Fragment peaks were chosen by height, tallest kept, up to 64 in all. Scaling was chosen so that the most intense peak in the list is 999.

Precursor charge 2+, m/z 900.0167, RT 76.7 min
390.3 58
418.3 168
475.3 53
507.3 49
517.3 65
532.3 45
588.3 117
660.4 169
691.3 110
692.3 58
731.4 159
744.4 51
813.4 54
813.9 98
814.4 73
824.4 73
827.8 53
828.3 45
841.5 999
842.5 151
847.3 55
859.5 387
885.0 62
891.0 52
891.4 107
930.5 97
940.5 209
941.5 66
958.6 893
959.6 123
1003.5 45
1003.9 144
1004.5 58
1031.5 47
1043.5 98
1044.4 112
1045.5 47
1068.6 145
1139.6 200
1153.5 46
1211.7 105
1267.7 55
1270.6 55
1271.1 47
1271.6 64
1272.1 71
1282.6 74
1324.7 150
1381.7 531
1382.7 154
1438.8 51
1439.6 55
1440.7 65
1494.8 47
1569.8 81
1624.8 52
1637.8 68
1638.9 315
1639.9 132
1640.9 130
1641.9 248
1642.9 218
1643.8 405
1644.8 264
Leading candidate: [TMTpro]-LGGQAQVPGVAGVWR
Confidence: firm, 99%
Mods: a TMTpro tag on the N-terminus; Molecular formula: C75[13C]7H132N22[15N]2O21; Calculated monoisotopic mass: 1798.0174 Da; Precursor mass error: +0.8 ppm; Explained intensity: 59%; Cleavages seen: 12 of 14; Observed mass: 1798.019 Da; Stretches of unproven order: G9-V10, G12-V13
Labelled peaks: 517.3 = y4; 588.3 = y5 +A; 744.4 = y7 +GV; 841.5 = y8 +P; 940.5 = y9 +V; 1068.6 = y10 +Q; 1139.6 = y11 +A; 1267.7 = y12 +Q; 1324.7 = y13 +G; 1381.7 = y14 +G; 691.3 = y14²⁺; 418.3 = b1 +[TMTpro]-L; 475.3 = b2 +G; 532.3 = b3 +G; 660.4 = b4 +Q; 731.4 = b5 +A; 859.5 = b6 +Q; 958.6 = b7 +V; 1211.7 = b10 +PGV; 1282.6 = b11 +A; 1438.8 = b13 +GV; 1624.8 = b14 +W; 824.4 = y8-NH3; 390.3 = a1; 930.5 = a7; 891.0 = precursor-H2O²⁺; 959.6 = b7 isotope; 1382.7 = y14 isotope; 1439.6 = b13 isotope

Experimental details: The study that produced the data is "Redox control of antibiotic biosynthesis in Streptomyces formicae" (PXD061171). The biological source of the sample is Streptomyces formicae. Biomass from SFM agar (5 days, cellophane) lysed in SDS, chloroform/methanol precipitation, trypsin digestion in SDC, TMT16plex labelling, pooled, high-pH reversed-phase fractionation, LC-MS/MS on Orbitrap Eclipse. Recorded for this sample: material: whole-cell biomass; medium: SFM agar; time: 5 days growth. For digestion, trypsin was used. MS2 spectra: CID, acquired on Orbitrap Eclipse. Fragments were measured at unit resolution, so match them within 0.5 m/z.